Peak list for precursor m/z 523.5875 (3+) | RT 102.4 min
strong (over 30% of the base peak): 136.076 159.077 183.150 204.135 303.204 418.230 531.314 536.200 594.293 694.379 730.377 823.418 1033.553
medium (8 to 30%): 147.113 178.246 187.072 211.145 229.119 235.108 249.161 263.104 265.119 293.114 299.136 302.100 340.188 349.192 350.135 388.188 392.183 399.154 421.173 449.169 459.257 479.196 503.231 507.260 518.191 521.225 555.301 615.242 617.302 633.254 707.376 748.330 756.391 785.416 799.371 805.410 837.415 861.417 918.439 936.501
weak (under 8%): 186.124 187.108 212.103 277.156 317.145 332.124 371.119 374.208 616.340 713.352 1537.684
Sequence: DADFSPIEYLDVGK (prob. 99%)
Formula: C71H105N15O25 | Precursor mass error: +0.0 ppm | Share of listed intensity explained: 69% | Cleavages seen: 12 of 13 | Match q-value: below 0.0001 | Protein: Cytosol aminopeptidase (g.23098, A0A1B6G7K8) | Position in protein: 100-113 | Neutral mass: 1567.741 Da
Marked peaks: immonium Y = 136.076 | y1 = 147.113 | a2 = 159.077 | int. PI-CO = 183.150 | y2-H2O = 186.124 | b2 = 187.072 | y2-NH3 = 187.108 | y2 = 204.135 | int. PI = 211.145 | int. LD = 229.119 | int. FS = 235.108 | int. YL-CO = 249.161 | int. DF = 263.104 | int. EY-CO = 265.119 | int. YL = 277.156 | int. EY = 293.114 | b3 = 302.100 | y3 = 303.204 | int. DFS-H2O = 332.124 | int. PIE = 340.188 | int. DFS = 350.135 | int. YLD = 392.183 | y4 = 418.230 | a4 = 421.173 | b4 = 449.169 | b5-H2O = 518.191 | int. EYLD = 521.225 | y5 = 531.314 | b5 = 536.200 | b6-H2O = 615.242 | b6 = 633.254 | y6 = 694.379 | y7-H2O = 805.410 | y7 = 823.418 | y8 = 936.501 | y9 = 1033.553

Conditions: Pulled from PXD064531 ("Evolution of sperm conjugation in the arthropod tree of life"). The sample: organism: Cuerna striata; material: spermatostyles (pooled from several males); extract: SDS-PAGE gel slice, in-gel tryptic digest; fraction: gel slice 2. Proteolytic enzyme: trypsin. The mass spectrometer used for acquisition was Orbitrap Fusion Lumos.